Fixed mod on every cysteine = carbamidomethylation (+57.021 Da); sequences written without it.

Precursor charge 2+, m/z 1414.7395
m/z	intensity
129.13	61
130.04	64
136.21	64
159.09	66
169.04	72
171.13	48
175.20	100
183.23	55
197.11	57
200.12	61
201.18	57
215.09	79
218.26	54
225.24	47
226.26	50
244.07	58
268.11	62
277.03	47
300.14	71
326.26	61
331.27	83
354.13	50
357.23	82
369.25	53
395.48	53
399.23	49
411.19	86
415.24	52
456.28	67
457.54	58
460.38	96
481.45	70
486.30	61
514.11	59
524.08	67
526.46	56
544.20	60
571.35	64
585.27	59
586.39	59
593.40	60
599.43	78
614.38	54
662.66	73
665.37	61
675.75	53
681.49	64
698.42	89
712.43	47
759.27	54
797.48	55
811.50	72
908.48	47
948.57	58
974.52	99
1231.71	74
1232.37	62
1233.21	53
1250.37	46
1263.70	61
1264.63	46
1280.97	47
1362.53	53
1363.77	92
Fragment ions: 129.13 = y1-H2O | 159.09 = immonium W | 171.13 = b2 | 218.26 = y2 | 331.27 = y3 | 456.28 = b4 | 460.38 = y4 | 585.27 = b5 | 698.42 = b6 | 811.50 = b7 | 948.57 = b8 | 1263.70 = b11 | 1264.63 = b11 M+1
Proposed sequence: VAVWELLHAEDVPEPVAVDEAVELAK
P(correct): 90%
Modified residues: none; Species: Mycolicibacterium smegmatis; Measured neutral mass: 2827.464 Da; Order taken from the database: V1-A2, V3-W4, A9-D11, V12-V22, A25-K26

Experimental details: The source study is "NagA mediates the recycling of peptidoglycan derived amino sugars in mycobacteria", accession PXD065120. The sample material stems from Mycolicibacterium smegmatis. Sample details: material: whole cells; medium: Middlebrook 7H9; time: mid-exponential phase (OD600 0.8); genotype: wild type. The proteins had been digested by trypsin. The peptides were measured on Orbitrap Fusion. The fragment scans are low resolution (about ±0.5 m/z).